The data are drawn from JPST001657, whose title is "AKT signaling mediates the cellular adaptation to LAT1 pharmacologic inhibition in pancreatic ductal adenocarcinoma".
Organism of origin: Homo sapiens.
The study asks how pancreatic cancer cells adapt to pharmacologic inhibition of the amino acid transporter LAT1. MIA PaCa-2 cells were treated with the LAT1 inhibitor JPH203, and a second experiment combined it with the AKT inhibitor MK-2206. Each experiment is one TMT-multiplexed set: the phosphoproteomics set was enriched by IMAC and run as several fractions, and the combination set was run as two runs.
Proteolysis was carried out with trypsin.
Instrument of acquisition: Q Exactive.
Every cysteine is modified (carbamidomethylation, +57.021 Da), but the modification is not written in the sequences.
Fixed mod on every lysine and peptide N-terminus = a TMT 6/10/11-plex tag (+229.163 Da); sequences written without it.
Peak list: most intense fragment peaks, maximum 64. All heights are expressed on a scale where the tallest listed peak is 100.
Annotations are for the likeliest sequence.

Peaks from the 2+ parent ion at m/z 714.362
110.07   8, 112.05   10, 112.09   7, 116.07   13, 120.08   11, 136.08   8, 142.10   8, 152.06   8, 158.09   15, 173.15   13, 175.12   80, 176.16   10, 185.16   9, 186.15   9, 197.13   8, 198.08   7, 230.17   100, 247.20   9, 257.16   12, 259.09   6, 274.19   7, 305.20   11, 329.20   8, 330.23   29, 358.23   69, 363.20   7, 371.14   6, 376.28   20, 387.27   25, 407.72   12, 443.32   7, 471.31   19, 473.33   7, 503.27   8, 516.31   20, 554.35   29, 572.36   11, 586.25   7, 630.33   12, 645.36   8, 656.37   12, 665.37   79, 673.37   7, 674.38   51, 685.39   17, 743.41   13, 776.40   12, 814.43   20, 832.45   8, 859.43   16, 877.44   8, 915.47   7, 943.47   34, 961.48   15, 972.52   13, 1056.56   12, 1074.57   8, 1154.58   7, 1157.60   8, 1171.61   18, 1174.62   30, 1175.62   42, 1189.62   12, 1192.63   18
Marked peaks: {"immonium R-17": 112.09, "y(1)-17": 158.09, "y(1)": 175.12, "tag ion": 230.17, "y(2)-17": 257.16, "int(EE)": 259.09, "y(2)": 274.19, "a(1)": 330.23, "b(1)": 358.23, "y(3)": 387.27, "a(2)": 443.32, "b(2)": 471.31, "y(4)": 516.31, "b(3)-98": 554.35, "y(5)": 645.36, "prec-98(2+)": 665.37, "b(4)-98": 685.39, "y(6)": 776.40, "b(5)-98": 814.43, "y(7)-98": 859.43, "b(6)-98": 943.47, "y(8)-98": 972.52, "b(7)-98": 1056.56}
Assignment: QIT[Phospho]MEELVR (99%)
Modified residues: phosphorylation on T3; Chemical formula: C55[13C]4H104N14[15N]O21PS; Calculated mass: 1426.7094 Da; Intensity explained: 56%; Bond coverage: 8 of 8; Protein match: Plectin (PLEC, Q15149); Position in protein: 4028-4036; Organism: Homo sapiens; Measured neutral mass: 1426.709 Da; Residues the ladder does not order: none